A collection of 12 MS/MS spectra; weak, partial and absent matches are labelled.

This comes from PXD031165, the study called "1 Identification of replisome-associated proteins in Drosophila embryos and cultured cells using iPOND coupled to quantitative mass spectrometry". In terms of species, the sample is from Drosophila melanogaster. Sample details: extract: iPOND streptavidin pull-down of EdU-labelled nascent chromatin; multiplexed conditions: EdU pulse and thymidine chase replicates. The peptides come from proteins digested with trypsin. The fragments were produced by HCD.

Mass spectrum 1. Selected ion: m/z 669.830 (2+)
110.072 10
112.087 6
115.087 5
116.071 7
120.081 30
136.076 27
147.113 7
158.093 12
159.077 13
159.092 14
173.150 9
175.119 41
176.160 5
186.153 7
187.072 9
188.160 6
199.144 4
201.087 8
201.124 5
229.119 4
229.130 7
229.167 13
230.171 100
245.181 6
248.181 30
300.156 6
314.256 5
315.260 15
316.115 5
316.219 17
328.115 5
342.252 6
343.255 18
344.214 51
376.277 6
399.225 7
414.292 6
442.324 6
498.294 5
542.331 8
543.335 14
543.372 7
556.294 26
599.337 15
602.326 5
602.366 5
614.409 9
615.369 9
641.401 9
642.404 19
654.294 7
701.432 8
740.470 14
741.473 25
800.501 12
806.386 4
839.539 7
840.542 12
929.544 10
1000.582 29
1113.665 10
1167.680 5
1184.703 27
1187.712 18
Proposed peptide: unknown
Neutral mass: 1337.645 Da

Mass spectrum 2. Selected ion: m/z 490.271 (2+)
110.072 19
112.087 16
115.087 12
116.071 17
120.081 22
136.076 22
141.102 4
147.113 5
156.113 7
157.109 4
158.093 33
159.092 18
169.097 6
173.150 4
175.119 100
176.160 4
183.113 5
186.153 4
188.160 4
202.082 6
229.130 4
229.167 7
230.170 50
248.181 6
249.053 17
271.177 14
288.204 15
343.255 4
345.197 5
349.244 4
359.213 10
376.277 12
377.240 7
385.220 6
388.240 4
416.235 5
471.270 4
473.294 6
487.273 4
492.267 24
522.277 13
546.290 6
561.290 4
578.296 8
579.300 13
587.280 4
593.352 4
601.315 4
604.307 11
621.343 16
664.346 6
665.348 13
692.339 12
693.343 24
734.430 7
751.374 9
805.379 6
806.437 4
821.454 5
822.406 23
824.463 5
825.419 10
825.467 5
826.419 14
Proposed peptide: no peptide assigned
Neutral mass: 978.527 Da

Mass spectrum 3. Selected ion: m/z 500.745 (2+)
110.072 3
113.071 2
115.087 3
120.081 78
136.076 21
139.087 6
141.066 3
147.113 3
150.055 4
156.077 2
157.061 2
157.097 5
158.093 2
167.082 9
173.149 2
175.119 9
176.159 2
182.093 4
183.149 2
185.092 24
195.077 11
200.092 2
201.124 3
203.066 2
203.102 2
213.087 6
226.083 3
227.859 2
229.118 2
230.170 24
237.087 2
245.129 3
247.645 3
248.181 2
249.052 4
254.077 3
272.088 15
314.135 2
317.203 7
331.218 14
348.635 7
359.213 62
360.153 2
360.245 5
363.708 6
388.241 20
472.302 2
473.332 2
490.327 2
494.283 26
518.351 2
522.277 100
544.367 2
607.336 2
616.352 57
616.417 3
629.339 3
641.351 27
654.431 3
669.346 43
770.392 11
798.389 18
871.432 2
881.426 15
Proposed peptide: no reliable match
Neutral mass: 999.475 Da

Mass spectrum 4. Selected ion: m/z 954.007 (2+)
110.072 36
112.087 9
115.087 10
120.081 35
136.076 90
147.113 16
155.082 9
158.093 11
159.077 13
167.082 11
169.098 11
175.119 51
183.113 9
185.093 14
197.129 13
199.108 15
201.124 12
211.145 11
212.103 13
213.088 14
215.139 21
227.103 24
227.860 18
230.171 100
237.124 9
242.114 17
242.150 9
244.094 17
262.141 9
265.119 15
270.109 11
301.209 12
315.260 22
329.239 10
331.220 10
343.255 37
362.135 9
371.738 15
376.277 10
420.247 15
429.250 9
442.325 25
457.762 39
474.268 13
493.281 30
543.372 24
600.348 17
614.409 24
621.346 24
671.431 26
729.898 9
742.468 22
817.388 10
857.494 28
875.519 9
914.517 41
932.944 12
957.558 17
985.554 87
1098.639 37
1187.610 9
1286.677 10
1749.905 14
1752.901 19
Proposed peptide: (+229.16)-LYDVANNATLEAVER
Posterior probability: 80%
Other possibilities: something unlisted, 20%
Neutral mass: 1905.999 Da
Fragment assignments: {"112.087": "Imm-R-NH3", "136.076": "Imm-Y", "158.093": "y1-NH3", "175.119": "y1", "230.171": "tag ion", "315.260": "a1", "343.255": "b1", "474.268": "y4", "621.346": "b3", "1187.610": "y11", "1286.677": "y12"}

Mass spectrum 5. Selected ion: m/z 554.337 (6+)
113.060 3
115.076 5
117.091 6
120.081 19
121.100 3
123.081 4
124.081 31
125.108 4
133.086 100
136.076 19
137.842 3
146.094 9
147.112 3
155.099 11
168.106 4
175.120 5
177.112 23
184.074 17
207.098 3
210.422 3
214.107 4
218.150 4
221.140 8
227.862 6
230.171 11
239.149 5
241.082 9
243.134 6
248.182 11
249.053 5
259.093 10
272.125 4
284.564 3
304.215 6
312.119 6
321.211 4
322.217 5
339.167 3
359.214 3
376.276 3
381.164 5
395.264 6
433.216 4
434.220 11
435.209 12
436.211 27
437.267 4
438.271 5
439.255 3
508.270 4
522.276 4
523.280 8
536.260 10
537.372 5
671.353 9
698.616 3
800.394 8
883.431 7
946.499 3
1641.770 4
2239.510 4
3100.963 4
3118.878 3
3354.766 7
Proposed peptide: no peptide assigned
Neutral mass: 3319.978 Da

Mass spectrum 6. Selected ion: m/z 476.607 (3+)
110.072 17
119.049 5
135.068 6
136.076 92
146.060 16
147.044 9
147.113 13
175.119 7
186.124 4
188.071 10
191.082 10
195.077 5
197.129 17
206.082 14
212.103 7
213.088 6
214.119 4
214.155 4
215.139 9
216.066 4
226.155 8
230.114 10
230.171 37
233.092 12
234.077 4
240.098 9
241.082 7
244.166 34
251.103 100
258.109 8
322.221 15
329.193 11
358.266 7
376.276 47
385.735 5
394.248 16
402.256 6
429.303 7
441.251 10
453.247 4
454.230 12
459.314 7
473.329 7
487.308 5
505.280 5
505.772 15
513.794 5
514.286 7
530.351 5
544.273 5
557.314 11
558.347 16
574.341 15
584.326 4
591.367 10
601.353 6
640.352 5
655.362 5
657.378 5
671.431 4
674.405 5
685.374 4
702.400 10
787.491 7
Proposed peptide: not identified
Neutral mass: 1426.799 Da

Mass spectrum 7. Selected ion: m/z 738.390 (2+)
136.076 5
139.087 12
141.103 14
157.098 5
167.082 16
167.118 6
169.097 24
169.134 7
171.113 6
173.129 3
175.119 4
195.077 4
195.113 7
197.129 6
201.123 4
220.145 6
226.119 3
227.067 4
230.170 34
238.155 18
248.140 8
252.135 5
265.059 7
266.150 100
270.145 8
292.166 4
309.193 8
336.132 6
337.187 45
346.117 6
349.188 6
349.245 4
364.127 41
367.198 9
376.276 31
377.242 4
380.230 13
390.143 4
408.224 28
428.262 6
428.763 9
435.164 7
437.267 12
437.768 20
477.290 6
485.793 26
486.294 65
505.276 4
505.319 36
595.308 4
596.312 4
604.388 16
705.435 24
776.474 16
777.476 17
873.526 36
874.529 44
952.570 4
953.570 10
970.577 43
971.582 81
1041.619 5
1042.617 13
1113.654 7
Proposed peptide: unidentified
Neutral mass: 1474.765 Da

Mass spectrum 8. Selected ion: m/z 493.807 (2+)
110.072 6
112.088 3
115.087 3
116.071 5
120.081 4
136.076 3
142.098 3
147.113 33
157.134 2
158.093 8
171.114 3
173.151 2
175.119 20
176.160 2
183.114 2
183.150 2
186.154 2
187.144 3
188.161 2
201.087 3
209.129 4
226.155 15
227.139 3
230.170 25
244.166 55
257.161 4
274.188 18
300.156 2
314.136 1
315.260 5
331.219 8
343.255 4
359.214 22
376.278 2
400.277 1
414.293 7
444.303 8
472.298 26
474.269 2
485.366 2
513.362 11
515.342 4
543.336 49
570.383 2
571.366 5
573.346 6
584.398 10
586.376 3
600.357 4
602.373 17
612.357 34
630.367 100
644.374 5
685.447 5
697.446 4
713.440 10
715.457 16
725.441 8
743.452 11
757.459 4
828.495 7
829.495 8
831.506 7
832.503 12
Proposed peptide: no reliable match
Neutral mass: 985.599 Da

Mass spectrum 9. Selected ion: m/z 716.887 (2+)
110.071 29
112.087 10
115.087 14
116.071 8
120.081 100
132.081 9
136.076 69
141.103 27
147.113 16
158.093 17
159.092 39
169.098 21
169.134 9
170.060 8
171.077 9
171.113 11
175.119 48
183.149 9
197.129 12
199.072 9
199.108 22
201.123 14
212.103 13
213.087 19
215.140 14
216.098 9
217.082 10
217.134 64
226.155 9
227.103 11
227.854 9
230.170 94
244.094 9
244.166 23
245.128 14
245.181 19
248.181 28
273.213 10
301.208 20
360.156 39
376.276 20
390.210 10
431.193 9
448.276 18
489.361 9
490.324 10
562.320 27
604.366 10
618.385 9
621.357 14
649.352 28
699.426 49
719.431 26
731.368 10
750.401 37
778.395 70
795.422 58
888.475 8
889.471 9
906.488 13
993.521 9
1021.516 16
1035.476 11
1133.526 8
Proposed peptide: unassigned
Neutral mass: 1431.759 Da

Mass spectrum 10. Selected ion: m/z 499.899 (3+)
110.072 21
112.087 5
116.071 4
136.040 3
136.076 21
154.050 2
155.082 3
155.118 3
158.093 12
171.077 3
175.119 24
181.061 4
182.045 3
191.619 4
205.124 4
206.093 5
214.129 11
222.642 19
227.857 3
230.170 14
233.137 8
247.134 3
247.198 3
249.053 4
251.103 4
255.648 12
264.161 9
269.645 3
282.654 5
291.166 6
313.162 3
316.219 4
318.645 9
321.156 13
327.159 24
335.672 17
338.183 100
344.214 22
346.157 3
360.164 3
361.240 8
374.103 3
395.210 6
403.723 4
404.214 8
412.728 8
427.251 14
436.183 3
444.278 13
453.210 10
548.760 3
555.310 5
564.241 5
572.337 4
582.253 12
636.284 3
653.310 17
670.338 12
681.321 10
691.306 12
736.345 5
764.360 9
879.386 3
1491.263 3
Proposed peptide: no reliable match
Neutral mass: 1496.675 Da

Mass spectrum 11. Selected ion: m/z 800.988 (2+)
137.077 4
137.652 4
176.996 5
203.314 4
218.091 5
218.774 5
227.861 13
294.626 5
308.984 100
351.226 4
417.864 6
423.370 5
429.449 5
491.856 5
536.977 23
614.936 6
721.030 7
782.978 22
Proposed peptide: none found
Neutral mass: 1599.961 Da

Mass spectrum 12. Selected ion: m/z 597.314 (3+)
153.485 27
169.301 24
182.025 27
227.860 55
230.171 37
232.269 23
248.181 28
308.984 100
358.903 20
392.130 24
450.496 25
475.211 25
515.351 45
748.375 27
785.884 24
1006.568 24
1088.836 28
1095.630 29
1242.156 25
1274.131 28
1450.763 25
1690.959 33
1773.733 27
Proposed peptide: no reliable match
Neutral mass: 1788.920 Da